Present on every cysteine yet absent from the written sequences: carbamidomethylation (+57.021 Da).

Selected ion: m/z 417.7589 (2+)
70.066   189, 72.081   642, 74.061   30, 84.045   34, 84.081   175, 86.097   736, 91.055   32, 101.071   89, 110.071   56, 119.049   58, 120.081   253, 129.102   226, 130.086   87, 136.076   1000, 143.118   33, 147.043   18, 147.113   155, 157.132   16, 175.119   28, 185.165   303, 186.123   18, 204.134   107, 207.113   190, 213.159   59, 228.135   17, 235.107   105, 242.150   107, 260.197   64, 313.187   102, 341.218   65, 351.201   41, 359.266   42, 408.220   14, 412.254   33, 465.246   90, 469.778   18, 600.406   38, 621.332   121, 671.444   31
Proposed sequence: YALQVIK
P(correct): 0.99
Monoisotopic mass: 833.5011 Da
Precursor mass error: +2.6 ppm
Explained intensity: 79%
Bonds covered: 5 of 6
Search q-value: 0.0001
Observed mass: 833.503 Da
Annotated peaks:
- imm. Y, 136.076
- imm. L/I, 86.097
- imm. V, 72.081
- VI-CO internal, 185.165
- y1-H2O, 129.102
- a2, 207.113
- imm. K-NH3, 84.081
- y1, 147.113
- LQ internal, 242.150
- b2, 235.107
- ALQ internal, 313.187
- imm. Q, 101.071
- y1-NH3, 130.086
- LQV internal, 341.218
- y2, 260.197
- VI internal, 213.159
- y3, 359.266
- y5, 600.406
- imm. Q-NH3, 84.045
- ALQV internal, 412.254
- y6, 671.444
- QV internal, 228.135

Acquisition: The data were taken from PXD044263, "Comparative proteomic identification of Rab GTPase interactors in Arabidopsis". Sample: Arabidopsis thaliana. Sample details: strain: Col-0; material: roots; treatment: naphthyl acetic acid; dose: 5 µM; time: 3 days after treatment (17 days growth); medium: 0.3x Murashige and Skoog, 1% sucrose, liquid; extract: anti-GFP co-immunoprecipitation of crosslinked microsomes. For digestion, trypsin was used. Instrument: Q Exactive.